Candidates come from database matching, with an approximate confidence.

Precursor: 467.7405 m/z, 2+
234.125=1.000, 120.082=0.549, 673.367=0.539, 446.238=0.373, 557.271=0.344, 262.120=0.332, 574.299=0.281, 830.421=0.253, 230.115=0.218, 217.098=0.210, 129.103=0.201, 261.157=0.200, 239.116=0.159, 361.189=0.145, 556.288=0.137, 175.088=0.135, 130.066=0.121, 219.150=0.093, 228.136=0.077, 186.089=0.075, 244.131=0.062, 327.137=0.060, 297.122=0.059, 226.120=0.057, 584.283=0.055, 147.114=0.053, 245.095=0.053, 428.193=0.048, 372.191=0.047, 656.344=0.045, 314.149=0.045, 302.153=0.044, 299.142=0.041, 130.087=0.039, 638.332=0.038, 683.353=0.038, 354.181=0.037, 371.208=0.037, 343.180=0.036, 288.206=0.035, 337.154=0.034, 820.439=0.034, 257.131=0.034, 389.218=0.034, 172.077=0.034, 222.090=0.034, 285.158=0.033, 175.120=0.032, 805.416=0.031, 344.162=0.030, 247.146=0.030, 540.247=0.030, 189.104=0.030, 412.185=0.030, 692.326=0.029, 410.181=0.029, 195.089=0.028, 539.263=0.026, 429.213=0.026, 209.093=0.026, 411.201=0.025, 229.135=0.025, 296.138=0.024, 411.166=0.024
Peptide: NFVQGQNK [99%]
PTMs: none
Mass error: -0.4 ppm
Intensity explained: 69%
From protein: ubiquitinyl hydrolase 1 (LOC113501340, A0A7E5WC24)
Location: 308-315
Protein's organism: Trichoplusia ni
Peak annotations: 234.13: a2+; 120.08: imm(F); 673.37: y6+; 446.24: y4+; 557.27: y5-NH3+; 262.12: b2+; 574.30: y5+; 129.10: y1-H2O+; 261.16: y2+; 361.19: b3+; 219.15: internal FV-CO; 228.14: internal VQ; 186.09: internal QG; 244.13: y2-NH3+; 147.11: y1+; 245.10: b2-NH3+; 428.19: internal QGQN; 372.19: y3-NH3+; 656.34: y6-NH3+; 314.15: internal QGQ; 130.09: y1-NH3+; 371.21: y3-H2O+; 343.18: b3-H2O+; 820.44: y7+; 389.22: y3+; 285.16: internal VQG; 344.16: b3-NH3+; 247.15: internal FV; 429.21: y4-NH3+

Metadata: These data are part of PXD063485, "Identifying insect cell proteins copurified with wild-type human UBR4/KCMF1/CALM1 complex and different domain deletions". The sample material stems from Trichoplusia ni. Recorded for this sample: strain: High Five cells; material: purified recombinant human UBR4/KCMF1/CALM1 complex with copurified insect proteins; extract: HisTrap affinity and size-exclusion purification. Digestion of the proteins employed trypsin. Setup: Orbitrap Exploris 480, HCD.